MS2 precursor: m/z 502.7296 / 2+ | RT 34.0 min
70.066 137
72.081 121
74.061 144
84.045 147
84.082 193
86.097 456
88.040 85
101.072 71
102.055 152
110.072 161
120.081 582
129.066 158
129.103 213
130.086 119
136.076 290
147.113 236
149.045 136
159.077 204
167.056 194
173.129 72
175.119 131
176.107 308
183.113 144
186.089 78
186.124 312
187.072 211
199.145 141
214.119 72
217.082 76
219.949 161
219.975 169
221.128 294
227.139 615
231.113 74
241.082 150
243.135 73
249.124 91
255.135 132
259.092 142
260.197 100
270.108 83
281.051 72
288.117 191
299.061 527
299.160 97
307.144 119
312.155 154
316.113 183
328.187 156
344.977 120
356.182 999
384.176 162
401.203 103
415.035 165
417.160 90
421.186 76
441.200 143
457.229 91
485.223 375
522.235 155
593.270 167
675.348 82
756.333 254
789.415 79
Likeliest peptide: FTYATNC[+57.0215]K (99%)
Mods: carbamidomethylation on C7
Molecular formula: C44H65N11O14S
Calculated monoisotopic mass: 1003.4433 Da
Intensity explained: 25%
Protein match: E3 SUMO-protein ligase RanBP2 (Nup358, A0A0B4K7J2)
Labelled peaks:
immonium T 74.061
immonium K-NH3 84.082
immonium F 120.081
y1-H2O 129.103
y1-NH3 130.086
immonium Y 136.076
y1 147.113
a2 221.128
b2-H2O 231.113
b2 249.124
y2 307.144
y3 421.186
y4 522.235
y5 593.270
y6 756.333

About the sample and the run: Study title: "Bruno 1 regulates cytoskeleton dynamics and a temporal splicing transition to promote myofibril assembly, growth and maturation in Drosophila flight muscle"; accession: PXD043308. The specimen is from Drosophila melanogaster. Experimental condition: material: flight muscle. The proteins were cleaved with trypsin. Tandem mass spectra were obtained on Q Exactive HF by means of HCD fragmentation.